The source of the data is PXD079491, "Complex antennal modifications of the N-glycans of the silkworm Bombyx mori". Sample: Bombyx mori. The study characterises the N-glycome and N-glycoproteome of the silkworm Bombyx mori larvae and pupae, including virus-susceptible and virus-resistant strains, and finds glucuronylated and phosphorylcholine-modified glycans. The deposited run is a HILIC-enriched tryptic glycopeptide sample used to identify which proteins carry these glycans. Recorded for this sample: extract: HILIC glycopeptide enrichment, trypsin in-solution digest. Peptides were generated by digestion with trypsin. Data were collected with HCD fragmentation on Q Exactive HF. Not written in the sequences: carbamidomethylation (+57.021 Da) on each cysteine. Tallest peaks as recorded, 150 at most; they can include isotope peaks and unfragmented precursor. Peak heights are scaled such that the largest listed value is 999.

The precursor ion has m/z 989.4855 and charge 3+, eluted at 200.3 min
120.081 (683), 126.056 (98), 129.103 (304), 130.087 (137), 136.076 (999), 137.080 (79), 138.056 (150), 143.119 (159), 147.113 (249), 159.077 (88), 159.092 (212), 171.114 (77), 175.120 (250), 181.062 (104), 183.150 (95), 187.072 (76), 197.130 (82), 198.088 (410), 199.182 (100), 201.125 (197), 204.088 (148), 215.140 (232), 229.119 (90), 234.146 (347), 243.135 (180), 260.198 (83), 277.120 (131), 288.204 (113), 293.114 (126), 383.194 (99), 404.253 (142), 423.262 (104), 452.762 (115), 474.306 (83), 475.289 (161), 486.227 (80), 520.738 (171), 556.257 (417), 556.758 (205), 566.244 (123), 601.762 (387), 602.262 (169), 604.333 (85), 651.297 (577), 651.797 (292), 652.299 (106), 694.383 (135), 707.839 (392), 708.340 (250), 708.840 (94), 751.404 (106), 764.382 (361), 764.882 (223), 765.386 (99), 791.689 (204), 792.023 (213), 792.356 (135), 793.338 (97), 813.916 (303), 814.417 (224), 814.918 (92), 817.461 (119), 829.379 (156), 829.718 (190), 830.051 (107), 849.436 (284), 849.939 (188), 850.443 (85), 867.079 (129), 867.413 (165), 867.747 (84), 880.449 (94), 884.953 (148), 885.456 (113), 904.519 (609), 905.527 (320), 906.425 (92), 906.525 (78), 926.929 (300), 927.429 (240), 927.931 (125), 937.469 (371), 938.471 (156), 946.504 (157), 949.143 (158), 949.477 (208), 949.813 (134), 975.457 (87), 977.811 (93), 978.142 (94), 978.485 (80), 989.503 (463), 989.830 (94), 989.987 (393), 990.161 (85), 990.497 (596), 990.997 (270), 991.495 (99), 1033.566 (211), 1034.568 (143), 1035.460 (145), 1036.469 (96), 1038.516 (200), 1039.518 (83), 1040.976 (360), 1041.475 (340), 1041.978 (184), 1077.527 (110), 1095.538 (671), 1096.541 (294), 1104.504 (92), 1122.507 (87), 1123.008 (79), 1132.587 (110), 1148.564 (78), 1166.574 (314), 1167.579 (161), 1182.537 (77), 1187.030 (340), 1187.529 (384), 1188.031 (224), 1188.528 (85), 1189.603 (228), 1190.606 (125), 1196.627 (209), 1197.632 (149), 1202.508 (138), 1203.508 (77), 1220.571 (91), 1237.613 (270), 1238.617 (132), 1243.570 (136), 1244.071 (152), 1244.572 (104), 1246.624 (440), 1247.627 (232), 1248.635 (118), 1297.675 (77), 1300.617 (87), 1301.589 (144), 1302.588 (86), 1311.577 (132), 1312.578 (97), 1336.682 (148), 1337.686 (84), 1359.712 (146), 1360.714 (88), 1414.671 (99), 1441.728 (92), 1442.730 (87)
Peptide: IEGGDSSFLEFEITGSTYEPIGDVYLK
Confidence: 99%
Alternatives: none
Modifications: none | Chemical formula: C135H200N28O47 | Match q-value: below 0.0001 | Source protein: Calcium-transporting ATPase (100302733, C7AQP4)
Fragment ions: immonium Y 136.076; immonium F 120.081; y8 904.519; y8 iso1 905.527; y1-H2O 129.103; y1 147.113; a2 215.140; y9 1033.566; y10 1196.627; b2 243.135; y10 iso1 1197.632; b10 1035.460; y9 iso1 1034.568; y1-NH3 130.087; y6 694.383; b12 1311.577; y8++ 452.762; y3 423.262; int(PIGD) 383.194; b12 iso1 1312.578; b8 793.338; b10 iso1 1036.469; b9 906.425; y13 1441.728; y13 iso1 1442.730; y2 260.198; immonium Y iso1 137.080; y8 iso2 906.525; y11 1297.675; b11 1182.537
Likely also present: GPHNCHVSLTTHPAEVDPMYEIIIGGWENTQSVIR (4+), giving y1 175.120; y2 288.204; y4 474.306; y7 817.461; y8 946.504; y9 1132.587; y10 1189.603; y11 1246.624; y12 1359.712